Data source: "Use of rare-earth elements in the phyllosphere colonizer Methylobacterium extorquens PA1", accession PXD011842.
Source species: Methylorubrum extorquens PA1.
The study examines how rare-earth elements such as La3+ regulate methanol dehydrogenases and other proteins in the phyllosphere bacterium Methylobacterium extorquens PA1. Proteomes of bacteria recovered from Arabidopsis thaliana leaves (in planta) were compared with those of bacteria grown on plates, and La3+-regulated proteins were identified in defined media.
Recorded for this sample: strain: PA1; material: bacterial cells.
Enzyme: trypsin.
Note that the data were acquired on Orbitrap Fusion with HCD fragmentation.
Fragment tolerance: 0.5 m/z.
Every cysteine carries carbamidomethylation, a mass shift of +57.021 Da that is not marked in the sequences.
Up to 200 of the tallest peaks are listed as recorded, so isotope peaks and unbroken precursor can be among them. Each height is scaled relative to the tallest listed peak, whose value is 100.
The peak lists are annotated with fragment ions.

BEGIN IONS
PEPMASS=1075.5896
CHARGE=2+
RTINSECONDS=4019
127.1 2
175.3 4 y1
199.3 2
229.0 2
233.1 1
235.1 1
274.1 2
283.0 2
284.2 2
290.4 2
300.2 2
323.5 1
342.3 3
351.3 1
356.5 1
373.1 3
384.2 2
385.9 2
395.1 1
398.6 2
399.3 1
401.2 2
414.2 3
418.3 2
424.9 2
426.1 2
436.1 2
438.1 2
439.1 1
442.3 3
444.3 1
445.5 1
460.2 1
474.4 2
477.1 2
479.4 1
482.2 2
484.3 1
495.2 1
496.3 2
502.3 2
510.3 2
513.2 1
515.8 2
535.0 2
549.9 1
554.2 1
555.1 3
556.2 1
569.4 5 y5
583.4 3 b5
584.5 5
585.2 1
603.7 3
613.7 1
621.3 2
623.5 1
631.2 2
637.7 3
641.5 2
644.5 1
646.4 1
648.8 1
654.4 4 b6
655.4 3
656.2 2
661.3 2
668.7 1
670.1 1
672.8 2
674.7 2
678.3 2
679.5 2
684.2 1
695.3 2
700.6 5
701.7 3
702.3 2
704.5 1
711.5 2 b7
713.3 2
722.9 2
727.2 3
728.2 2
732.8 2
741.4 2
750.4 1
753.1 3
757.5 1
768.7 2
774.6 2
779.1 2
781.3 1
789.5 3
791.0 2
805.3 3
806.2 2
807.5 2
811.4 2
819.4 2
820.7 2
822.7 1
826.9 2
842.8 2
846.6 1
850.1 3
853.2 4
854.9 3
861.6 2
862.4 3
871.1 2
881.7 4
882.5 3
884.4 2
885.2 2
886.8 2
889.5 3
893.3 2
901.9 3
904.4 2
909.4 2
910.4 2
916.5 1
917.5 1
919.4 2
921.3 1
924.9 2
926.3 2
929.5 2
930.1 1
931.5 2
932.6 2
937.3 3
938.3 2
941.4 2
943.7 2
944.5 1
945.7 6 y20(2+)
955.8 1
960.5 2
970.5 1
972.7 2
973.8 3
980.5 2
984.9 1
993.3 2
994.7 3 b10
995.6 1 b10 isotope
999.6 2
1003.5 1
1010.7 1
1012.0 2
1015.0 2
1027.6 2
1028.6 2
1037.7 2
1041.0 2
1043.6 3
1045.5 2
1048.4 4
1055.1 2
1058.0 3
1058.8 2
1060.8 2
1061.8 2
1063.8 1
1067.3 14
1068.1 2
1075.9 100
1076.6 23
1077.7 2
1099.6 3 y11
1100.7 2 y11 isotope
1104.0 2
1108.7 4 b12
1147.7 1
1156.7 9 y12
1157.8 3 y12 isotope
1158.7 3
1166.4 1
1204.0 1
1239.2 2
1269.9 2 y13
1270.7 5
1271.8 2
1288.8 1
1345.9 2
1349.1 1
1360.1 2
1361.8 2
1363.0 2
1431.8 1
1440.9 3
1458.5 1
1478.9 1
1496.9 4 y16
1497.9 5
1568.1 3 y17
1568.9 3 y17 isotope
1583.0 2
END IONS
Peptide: FLANHAGGILGGISSGEPVVVR [99%]
Theoretical neutral mass: 2149.1644 Da; Precursor mass error: +0.1 ppm; Explained intensity: 11%; Cleavages seen: 10 of 21; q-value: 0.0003; Neutral mass: 2149.165 Da; Order not fixed by the main ion series: F1-L2, A3-H5, G8-I9, I13-E17, P18-V21